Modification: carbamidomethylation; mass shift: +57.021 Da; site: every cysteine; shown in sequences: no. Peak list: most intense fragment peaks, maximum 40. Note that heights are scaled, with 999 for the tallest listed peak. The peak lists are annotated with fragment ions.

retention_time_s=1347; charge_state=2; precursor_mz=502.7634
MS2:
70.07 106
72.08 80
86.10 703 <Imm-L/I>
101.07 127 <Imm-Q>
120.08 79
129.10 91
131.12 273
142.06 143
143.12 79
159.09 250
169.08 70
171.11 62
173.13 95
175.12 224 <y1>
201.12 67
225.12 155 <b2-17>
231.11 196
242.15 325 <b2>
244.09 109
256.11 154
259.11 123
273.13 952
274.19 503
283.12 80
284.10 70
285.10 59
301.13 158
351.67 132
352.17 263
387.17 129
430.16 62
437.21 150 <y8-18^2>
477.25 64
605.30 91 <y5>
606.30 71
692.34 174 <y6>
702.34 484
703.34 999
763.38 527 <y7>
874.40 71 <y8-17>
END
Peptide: LQASGELMR (confidence 99%)
Modified residues: none | Precursor mass error: +0.2 ppm | Backbone bonds with an ion: 4 of 8 | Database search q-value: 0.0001 | Protein match: Uncharacterized protein (PSYICH_LOCUS5164, A0A9P0CT99) | Position in protein: 767-775 | Protein's organism: Psylliodes chrysocephalus | Neutral mass: 1003.512 Da | Order not fixed by the main ion series: L1-Q2, G5-M8

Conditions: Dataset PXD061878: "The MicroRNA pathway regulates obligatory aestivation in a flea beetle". Species: Psylliodes chrysocephalus. Recorded for this sample: material: whole body, adult females (pool of 4). Digestion protease: trypsin. Instrument and fragmentation method: Q Exactive, HCD.